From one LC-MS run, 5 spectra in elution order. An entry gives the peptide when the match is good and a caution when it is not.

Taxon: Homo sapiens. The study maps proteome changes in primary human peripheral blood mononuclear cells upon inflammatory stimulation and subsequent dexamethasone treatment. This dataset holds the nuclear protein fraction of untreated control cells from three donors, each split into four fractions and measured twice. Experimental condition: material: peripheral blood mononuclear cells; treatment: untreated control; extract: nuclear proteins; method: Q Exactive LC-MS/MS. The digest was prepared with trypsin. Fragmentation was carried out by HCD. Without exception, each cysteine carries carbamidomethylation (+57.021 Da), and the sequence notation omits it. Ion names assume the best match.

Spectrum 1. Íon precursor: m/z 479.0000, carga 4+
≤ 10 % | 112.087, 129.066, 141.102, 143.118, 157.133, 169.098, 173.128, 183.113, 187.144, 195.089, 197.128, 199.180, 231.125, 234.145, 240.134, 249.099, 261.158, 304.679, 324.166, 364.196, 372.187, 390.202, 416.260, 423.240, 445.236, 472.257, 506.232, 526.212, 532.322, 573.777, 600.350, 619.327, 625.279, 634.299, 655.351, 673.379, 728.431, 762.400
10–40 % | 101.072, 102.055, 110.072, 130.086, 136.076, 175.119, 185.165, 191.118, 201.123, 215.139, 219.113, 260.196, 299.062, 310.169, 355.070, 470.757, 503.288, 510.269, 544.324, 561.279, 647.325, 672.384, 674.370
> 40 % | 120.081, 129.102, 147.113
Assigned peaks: 147.113: y1+ +K, 634.299: y6+, 762.400: y7+ +K, 129.102: y1-H2O+, 130.086: y1-NH3+, 201.123: y2-NH3+, 573.777: y10-H2O++, 506.232: b4-NH3+, 619.327: b5-NH3+, 310.169: b5-NH3++, 101.072: imm Q, 102.055: imm E, 110.072: imm H
Likeliest peptide: KHQELLECLKEESAAK (60%); or QRMDRLDNLTCHLLK (5%)
The evidence is split between these peptides.

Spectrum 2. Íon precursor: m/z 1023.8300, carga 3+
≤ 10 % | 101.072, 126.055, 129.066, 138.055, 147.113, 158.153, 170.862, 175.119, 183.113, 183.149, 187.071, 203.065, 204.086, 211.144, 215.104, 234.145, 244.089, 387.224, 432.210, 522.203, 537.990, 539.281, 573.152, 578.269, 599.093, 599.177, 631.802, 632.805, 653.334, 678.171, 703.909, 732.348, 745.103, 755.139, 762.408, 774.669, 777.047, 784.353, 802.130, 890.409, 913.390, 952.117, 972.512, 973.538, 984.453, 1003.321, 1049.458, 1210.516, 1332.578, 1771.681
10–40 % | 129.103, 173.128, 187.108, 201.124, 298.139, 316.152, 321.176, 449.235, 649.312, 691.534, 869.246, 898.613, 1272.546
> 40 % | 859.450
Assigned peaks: 147.113: y1+ +K, 234.145: y2+ +S, 321.176: y3+ +S, 449.235: y4+ +Q, 649.312: y6+ +AE, 762.408: y7+ +I, 859.450: y8+ +P, 201.124: b2+ +LS, 316.152: b3+ +D, 129.103: y1-H2O+, 432.210: y4-NH3+, 183.113: b2-H2O+, 298.139: b3-H2O+, 173.128: a2+, 183.149: internal-IP-CO, 187.071: internal-DA, 187.108: internal-DV-CO, 203.065: internal-SD, 211.144: internal-IP, 215.104: internal-DV, 539.281: internal-PIAEQ, 101.072: imm Q
Likeliest peptide: LSDVDANTAIKHEEQSNEDIPIAEQSSK isolated at M+1 (75%); or LSDVDAN[Deamidated]TAIKHEEQSNEDIPIAEQSSK (10%)

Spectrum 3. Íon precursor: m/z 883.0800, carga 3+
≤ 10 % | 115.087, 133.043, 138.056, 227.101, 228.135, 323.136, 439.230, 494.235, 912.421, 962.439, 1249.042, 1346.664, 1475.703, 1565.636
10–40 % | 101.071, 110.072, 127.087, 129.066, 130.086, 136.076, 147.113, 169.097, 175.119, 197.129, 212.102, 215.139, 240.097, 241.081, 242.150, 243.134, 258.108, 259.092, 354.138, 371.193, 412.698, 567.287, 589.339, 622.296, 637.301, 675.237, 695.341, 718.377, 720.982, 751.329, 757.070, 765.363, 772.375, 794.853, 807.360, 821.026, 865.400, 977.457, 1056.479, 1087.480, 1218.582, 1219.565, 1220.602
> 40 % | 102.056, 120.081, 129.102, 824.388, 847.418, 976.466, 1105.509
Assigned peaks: 147.113: y1+ +K, 589.339: y5+, 718.377: y6+ +E, 847.418: y7+ +E, 976.466: y8+ +E, 1105.509: y9+ +E, 1218.582: y10+ +L, 1346.664: y11+ +Q, 1475.703: y12+ +E, 129.102: y1-H2O+, 130.086: y1-NH3+, 1087.480: y9-H2O+, 1220.602: y20-H2O++, 371.193: internal-IQE, 101.071: imm Q, 102.056: imm E
Likeliest peptide: [Acetyl]-M[Oxidation]QQNIQELEEQLEEEESARQK (90%)

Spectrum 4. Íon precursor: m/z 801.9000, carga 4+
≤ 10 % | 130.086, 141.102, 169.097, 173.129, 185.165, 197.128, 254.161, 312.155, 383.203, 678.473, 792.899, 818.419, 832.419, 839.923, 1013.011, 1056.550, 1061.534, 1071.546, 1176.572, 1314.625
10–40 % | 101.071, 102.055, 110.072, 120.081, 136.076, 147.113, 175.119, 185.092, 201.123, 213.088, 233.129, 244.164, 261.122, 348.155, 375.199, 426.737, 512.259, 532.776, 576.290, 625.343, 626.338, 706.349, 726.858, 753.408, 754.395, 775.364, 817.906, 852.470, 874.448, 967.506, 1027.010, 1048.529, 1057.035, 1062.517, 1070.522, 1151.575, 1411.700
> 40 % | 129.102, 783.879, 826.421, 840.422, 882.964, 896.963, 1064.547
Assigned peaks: 175.119: y1+ +R, 375.199: y3+ +AE, 512.259: y4+ +H, 625.343: y5+ +I, 753.408: y6+ +Q, 852.470: y7+ +V, 426.737: y7++, 967.506: y8+ +D, 1064.547: y9+ +P, 532.776: y9++, 1151.575: y10+ +S, 576.290: y10++, 1314.625: y11+ +Y, 1411.700: y12+ +P, 706.349: y12++, 254.161: b2+ +RP, 383.203: b3+ +E, 726.858: b12++, 783.879: b13++ +N, 840.422: b14++ +L, 896.963: b15++ +I, 1027.010: b17++ +PY, 1070.522: b18++ +S, 1176.572: b20++ +PD, 775.364: b13-NH3++, 1061.534: b18-H2O++, 185.092: internal-SP, 213.088: internal-PD, 233.129: internal-PY-CO, 261.122: internal-PY, 312.155: internal-PDV, 348.155: internal-PYS, 101.071: imm Q, 102.055: imm E, 110.072: imm H, 136.076: imm Y
Likeliest peptide: RPEIPTEQSREENLIPYSPDVQIHAER isolated at M+1 (90%)

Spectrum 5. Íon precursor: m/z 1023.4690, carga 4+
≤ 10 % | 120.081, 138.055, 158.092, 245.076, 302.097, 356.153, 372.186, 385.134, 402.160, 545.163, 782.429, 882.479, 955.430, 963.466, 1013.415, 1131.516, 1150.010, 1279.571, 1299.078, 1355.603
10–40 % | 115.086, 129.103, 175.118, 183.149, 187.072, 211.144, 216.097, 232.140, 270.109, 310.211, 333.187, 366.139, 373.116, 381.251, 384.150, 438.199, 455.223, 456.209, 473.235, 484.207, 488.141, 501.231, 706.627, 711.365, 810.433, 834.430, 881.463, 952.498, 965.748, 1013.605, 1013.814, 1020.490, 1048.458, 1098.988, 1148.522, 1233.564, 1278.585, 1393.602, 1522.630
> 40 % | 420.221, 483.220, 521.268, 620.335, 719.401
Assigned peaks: 175.118: y1+ +R, 232.140: y2+ +G, 333.187: y3+ +T, 420.221: y4+ +S, 521.268: y5+ +T, 620.335: y6+ +V, 719.401: y7+ +V, 834.430: y8+ +D, 963.466: y9+ +E, 1020.490: y10+ +G, 1278.585: y12+ +EE, 1393.602: y13+ +D, 1522.630: y14+ +E, 1048.458: y20++, 1098.988: y21++ +T, 1148.522: y22++ +V, 1233.564: y24++ +GI, 1355.603: y26++ +DE, 187.072: b2+ +EG, 402.160: b4+ +TN, 501.231: b5+ +V, 711.365: b7+ +PL, 810.433: b8+ +V, 881.463: b9+ +A, 952.498: b10+ +A, 158.092: y1-NH3+, 473.235: y9-H2O++, 1131.516: y11-H2O+, 270.109: b3-H2O+, 384.150: b4-H2O+, 385.134: b4-NH3+, 483.220: b5-H2O+, 484.207: b5-NH3+, 183.149: internal-PL-CO, 211.144: internal-PL, 216.097: internal-TN, 245.076: internal-DE, 302.097: internal-DEG, 310.211: internal-VPL, 372.186: internal-GTNV, 373.116: internal-PCD, 381.251: internal-PLVA, 488.141: internal-PCDD
Likeliest peptide: EGTNVPLVAAGPCDDEGIVTSTGAKEEDEEGEDVVTSTGR (99%)